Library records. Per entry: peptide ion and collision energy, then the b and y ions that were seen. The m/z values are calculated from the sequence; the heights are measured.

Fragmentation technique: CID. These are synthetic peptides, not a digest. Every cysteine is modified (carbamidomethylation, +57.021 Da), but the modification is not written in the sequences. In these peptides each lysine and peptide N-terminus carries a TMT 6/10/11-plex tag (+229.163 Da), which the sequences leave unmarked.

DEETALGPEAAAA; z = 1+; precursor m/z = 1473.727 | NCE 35
474.24[8] [b_2] 603.28[19] [b_3] 699.37[1] [y_8] 704.33[30] [b_4] 775.37[71] [b_5] 888.45[100] [b_6]
945.47[71] [b_7] 1042.53[3] [b_8] 1129.54[1] [y_12] 1171.57[42] [b_9] 1242.61[59] [b_10] 1313.64[77] [b_11]
1384.68[57] [b_12]

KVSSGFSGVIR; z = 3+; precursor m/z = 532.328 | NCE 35
175.12[18] [y_1] 288.20[2] [y_2] 294.22[9] [b_1++] 343.75[9] [b_2++] 387.27[17] [y_3] 411.73[1] [y_8++]
430.78[15] [b_4++] 444.29[4] [y_4] 459.29[12] [b_5++] 576.34[11] [b_7++] 587.43[3] [b_1] 604.86[77] [b_8++]
654.39[100] [b_9++] 678.39[3] [y_6] 710.93[53] [b_10++] 735.41[15] [y_7] 822.45[10] [y_8] 909.48[14] [y_9]
1008.55[8] [y_10] 1307.77[2] [b_9]

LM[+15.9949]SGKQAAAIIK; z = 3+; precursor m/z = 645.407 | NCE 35
188.64[2] [y_1++] 245.18[2] [y_2++] 301.73[7] [y_3++] 343.25[30] [b_1] 372.76[2] [y_5++] 376.28[71] [y_1]
408.28[2] [y_6++] 472.31[30] [y_7++] 489.36[79] [y_2] 490.29[28] [b_2] 496.30[15] [b_5++] 560.33[37] [b_6++]
577.32[27] [b_3] 595.85[49] [b_7++] 602.44[69] [y_3] 631.37[76] [b_8++] 634.34[17] [b_4] 650.94[16] [y_8++]
666.89[46] [b_9++] 673.48[53] [y_4] 679.45[33] [y_9++] 722.97[25] [y_10++] 723.43[100] [b_10++] 744.52[47] [y_5]
779.97[31] [b_11++] 796.48[39] [y_11++] 815.56[26] [y_6] 943.61[9] [y_7] 991.60[2] [b_5]

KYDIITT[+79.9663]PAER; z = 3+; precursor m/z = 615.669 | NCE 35
175.12[2] [y_1] 294.22[2] [b_1++] 304.16[3] [y_2] 375.20[3] [y_3] 377.66[1] [y_6++] 433.26[61] [b_3++]
434.20[24] [y_7++] 472.25[100] [y_4] 489.80[12] [b_4++] 490.74[6] [y_8++] 546.35[17] [b_5++] 548.26[2] [y_9++]
587.43[12] [b_1] 596.87[12] [b_6++] 629.79[67] [y_10++] 687.38[3] [b_7++] 735.90[2] [b_8++] 750.49[2] [b_2]
754.31[2] [y_6] 771.42[7] [b_9++] 835.94[12] [b_10++] 865.52[2] [b_3] 867.40[1] [y_7] 980.48[8] [y_8]
1091.69[1] [b_5]

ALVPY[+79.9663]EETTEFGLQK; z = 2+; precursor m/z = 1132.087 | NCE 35
376.28[8] [y_1] 414.29[37] [b_2] 504.33[6] [y_2] 513.36[70] [b_3] 617.42[3] [y_3] 674.44[12] [y_4]
821.51[18] [y_5] 827.38[2] [y_11++] 853.44[2] [b_5] 875.91[3] [y_12++] 925.44[3] [y_13++] 950.55[8] [y_6]
981.99[2] [y_14++] 982.48[4] [b_6] 1051.60[11] [y_7] 1111.53[9] [b_7] 1152.65[8] [y_8] 1212.58[2] [b_8]
1281.69[5] [y_9] 1410.73[3] [y_10] 1442.67[5] [b_10] 1589.73[4] [b_11] 1646.76[2] [b_12] 1653.76[15] [y_11]
1750.81[100] [y_12] 1759.84[4] [b_13] 1849.88[16] [y_13] 1887.90[5] [b_14] 1962.97[3] [y_14]

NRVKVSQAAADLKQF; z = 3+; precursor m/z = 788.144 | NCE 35
478.82[8] [b_4++] 500.31[4] [b_2] 528.36[8] [b_5++] 571.87[8] [b_6++] 599.38[8] [b_3] 635.90[31] [b_7++]
651.40[15] [y_3] 671.42[46] [b_8++] 703.90[4] [y_11++] 706.94[50] [b_9++] 742.46[27] [b_10++] 764.49[77] [y_4]
799.97[100] [b_11++] 856.51[19] [b_12++] 879.51[23] [y_5] 882.52[8] [y_12++] 932.06[4] [y_13++] 950.55[23] [y_6]
1021.59[23] [y_7] 1035.14[12] [b_13++] 1092.63[8] [y_8] 1307.72[4] [y_10] 1598.94[4] [b_11]

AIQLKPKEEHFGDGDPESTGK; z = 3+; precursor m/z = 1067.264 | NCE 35
376.28[3] [y_1] 414.29[1] [b_2] 506.85[1] [b_5++] 534.34[1] [y_3] 542.35[3] [b_3] 621.38[5] [y_4]
655.43[2] [b_4] 734.00[1] [b_7++] 738.35[1] [y_12++] 750.42[1] [y_5] 798.53[4] [b_8++] 847.47[56] [y_6]
863.05[6] [b_9++] 931.58[6] [b_10++] 962.50[2] [y_7] 1005.11[11] [b_11++] 1012.69[29] [b_5] 1019.52[21] [y_8]
1033.62[10] [b_12++] 1046.02[15] [y_15++] 1091.14[31] [b_13++] 1094.55[6] [y_16++] 1134.55[1] [y_9] 1177.16[100] [b_15++]
1191.57[5] [y_10] 1273.18[1] [y_17++] 1290.21[3] [b_17++] 1329.72[1] [y_18++] 1338.64[4] [y_11] 1393.75[1] [y_19++]
1412.76[1] [b_20++] 1467.00[1] [b_7] 1475.70[4] [y_12] 1596.05[1] [b_8] 1604.74[1] [y_13] 1725.09[1] [b_9]

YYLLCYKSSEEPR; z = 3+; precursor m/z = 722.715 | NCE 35
272.17[16] [y_2] 393.23[4] [b_1] 401.21[2] [y_3] 531.29[2] [y_7++] 556.30[4] [b_2] 612.82[2] [y_8++]
617.29[2] [y_5] 669.38[8] [b_3] 692.84[5] [y_9++] 704.32[18] [y_6] 731.91[6] [b_7++] 749.38[2] [y_10++]
775.43[2] [b_8++] 782.46[4] [b_4] 805.92[4] [y_11++] 818.94[5] [b_9++] 883.47[27] [b_10++] 887.46[8] [y_12++]
942.50[1] [b_5] 947.99[100] [b_11++] 996.51[2] [b_12++]

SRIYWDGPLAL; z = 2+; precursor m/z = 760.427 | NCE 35
470.30[9] [y_5] 473.30[1] [b_2] 525.78[100] [b_6++] 554.29[5] [b_7++] 586.39[2] [b_3] 602.82[11] [b_8++]
659.36[47] [b_9++] 694.88[82] [b_10++] 749.45[3] [b_4] 935.53[3] [b_5] 1050.56[39] [b_6] 1107.58[4] [b_7]
1317.72[1] [b_9]

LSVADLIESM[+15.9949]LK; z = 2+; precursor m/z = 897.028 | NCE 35
343.25[14] [b_1] 376.28[32] [y_1] 430.29[14] [b_2] 489.36[14] [y_2] 529.35[18] [b_3] 600.39[18] [b_4]
636.40[5] [y_3] 715.42[100] [b_5] 723.43[23] [y_4] 828.50[32] [b_6] 852.47[18] [y_5] 941.59[32] [b_7]
965.55[14] [y_6] 1070.63[32] [b_8] 1078.64[45] [y_7] 1157.66[9] [b_9] 1193.66[14] [y_8] 1264.70[14] [y_9]
1304.70[5] [b_10] 1363.77[5] [y_10] 1417.78[14] [b_11] 1450.80[18] [y_11]

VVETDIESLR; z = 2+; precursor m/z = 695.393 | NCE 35
288.20[1] [y_2] 329.24[18] [b_1] 375.24[18] [y_3] 428.31[10] [b_2] 504.28[2] [y_4] 557.35[16] [b_3]
617.36[94] [y_5] 658.40[5] [b_4] 732.39[4] [y_6] 773.42[100] [b_5] 833.44[15] [y_7] 886.51[12] [b_6]
962.48[13] [y_8] 1015.55[23] [b_7] 1061.55[31] [y_9] 1102.58[7] [b_8] 1215.67[4] [b_9]